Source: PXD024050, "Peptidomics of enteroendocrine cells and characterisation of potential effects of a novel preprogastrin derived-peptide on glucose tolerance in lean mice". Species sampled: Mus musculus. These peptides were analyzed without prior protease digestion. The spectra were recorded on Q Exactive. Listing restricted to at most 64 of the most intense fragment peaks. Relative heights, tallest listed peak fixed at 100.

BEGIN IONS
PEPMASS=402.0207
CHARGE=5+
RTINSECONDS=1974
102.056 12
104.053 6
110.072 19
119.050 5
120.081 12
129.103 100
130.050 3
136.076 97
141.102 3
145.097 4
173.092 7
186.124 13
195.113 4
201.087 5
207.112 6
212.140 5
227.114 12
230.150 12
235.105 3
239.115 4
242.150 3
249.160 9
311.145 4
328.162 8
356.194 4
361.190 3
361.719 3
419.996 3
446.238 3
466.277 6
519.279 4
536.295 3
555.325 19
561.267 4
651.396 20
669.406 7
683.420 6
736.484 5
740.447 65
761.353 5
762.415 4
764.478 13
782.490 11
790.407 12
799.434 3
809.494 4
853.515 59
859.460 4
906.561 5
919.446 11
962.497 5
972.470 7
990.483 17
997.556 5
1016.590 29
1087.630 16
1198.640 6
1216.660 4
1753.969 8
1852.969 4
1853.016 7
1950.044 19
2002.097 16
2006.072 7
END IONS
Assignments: y2 at 227.114, y3 at 328.162, y5 at 555.325, y6 at 683.420, y7 at 740.447, y8 at 853.515, y9 at 1016.590, y10 at 1087.630, y11 at 1216.660, y16^5 at 356.194, b2 at 230.150, b3 at 361.190, b7 at 790.407, b8 at 919.446, b9 at 990.483, y7-H2O^2 at 361.719, y11-H2O at 1198.640, b2-H2O at 212.140, b9-H2O at 972.470, a7 at 762.415, a9 at 962.497, prec at 2006.072, int TA-CO at 145.097, int TA at 173.092, int GK at 186.124, int AE at 201.087, int TH at 239.115, int KVTH at 466.277, E immonium at 102.056, M immonium at 104.053, H immonium at 110.072, Y immonium at 136.076
Possible identities:
#1 TKMKETAEAYLGKKVTHA, firm, 98%
Mods: none | Calculated mass: 2005.0666 Da | Precursor mass error: +0.2 ppm | Explained intensity: 61% | Bond coverage: 11 of 17 | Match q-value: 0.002 | Protein: Endoplasmic reticulum chaperone BiP (Hspa5, P20029) | Residues: 152-169 | Residues the ladder does not order: T1-K2, K4-A7, K14-V15, H17-A18